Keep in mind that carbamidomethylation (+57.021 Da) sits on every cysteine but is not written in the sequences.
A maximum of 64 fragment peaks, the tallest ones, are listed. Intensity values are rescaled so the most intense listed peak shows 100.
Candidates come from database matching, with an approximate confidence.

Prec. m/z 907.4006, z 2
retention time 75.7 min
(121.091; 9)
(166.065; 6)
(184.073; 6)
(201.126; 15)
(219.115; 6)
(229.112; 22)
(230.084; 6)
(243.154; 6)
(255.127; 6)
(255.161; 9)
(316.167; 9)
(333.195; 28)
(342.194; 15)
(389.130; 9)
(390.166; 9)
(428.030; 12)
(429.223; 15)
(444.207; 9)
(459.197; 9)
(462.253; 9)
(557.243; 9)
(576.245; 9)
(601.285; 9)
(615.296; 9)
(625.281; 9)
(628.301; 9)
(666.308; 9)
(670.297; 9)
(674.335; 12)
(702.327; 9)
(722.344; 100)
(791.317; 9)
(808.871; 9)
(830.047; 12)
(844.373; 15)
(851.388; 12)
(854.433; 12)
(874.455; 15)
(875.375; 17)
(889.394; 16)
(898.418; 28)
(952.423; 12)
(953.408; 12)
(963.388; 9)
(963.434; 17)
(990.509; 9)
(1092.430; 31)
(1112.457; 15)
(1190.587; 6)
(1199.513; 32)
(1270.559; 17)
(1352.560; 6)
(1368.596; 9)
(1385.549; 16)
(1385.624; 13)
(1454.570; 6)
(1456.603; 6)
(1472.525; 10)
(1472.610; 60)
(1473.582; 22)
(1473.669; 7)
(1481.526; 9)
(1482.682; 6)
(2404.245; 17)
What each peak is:
333.195	y(2) +WK
722.344	y(5) +PYE
851.388	y(6) +E
952.423	y(7) +T
1112.457	y(8) +C
1199.513	y(9) +S
1270.559	y(10) +A
1385.549	y(11) +D
1472.610	y(12) +S
342.194	b(3) +DLI
615.296	b(6) +SDA
702.327	b(7) +S
963.388	b(9) +CT
1092.430	b(10) +E
1352.560	b(12) +PY
316.167	y(2)-NH3
1454.570	y(12)-H2O
201.126	a(2)
674.335	a(7)
390.166	int. EPY
576.245	int. PYEW
Interpretation: DLISDASCTEPYEWK
Posterior probability: 0.99
Modified residues: only the fixed ones
Formula: C79H116N18O29S
Calculated mass: 1812.7876 Da
Precursor error: -0.5 ppm
Matched intensity: 48%
Measured neutral mass: 1812.787 Da
Stretches of unproven order: D1-I3, P11-Y12, W14-K15

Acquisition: Experimental condition: organism: Physcomitrella patens. Protease: trypsin. Instrument: TripleTOF 5600.